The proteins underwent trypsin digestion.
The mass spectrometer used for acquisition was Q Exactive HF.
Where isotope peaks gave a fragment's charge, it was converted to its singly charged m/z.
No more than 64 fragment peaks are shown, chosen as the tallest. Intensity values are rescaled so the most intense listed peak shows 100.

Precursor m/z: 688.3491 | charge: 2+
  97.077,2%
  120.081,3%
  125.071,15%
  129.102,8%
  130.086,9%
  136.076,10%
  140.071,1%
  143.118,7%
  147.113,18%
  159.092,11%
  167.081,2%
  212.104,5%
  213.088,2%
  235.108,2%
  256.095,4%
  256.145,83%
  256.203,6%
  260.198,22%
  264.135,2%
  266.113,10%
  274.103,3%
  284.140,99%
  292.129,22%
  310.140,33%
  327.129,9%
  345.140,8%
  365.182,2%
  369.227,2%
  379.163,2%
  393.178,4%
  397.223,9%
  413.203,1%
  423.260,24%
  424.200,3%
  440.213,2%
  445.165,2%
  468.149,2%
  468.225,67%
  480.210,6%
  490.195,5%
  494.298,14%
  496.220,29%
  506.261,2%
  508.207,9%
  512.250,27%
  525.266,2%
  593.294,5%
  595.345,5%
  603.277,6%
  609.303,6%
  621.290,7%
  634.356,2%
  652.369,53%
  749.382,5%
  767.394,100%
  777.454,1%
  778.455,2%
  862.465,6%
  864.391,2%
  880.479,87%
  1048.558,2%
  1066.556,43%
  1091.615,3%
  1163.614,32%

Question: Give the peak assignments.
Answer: 147.113 = y1 +K, 260.198 = y2 +L, 423.260 = y3 +Y, 494.298 = y4 +A, 595.345 = y5 +T, 652.369 = y6 +G, 767.394 = y7 +D, 880.479 = y8 +L, 1066.556 = y9 +W, 1163.614 = y10 +P, 213.088 = b2 +[Gln->pyro-Glu]-QT, 310.140 = b3 +P, 496.220 = b4 +W, 609.303 = b5 +L, 129.102 = y1-18, 130.086 = y1-17, 634.356 = y6-18, 749.382 = y7-18, 862.465 = y8-18, 1048.558 = y9-18, 525.266 = y9-17^2, 292.129 = b3-18, 864.391 = b8-18, 468.225 = a4, 235.108 = AY internal, 256.095 = DGT-18 internal, 256.145 = PW-28 internal, 274.103 = DGT internal, 284.140 = PW internal, 345.140 = DGTA internal, 393.178 = GTAY internal, 397.223 = PWL internal, 512.250 = PWLD internal, 136.076 = imm. Y, 159.092 = imm. W

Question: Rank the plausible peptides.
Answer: [Gln->pyro-Glu]-QTPWLDGTAYLK, 0.99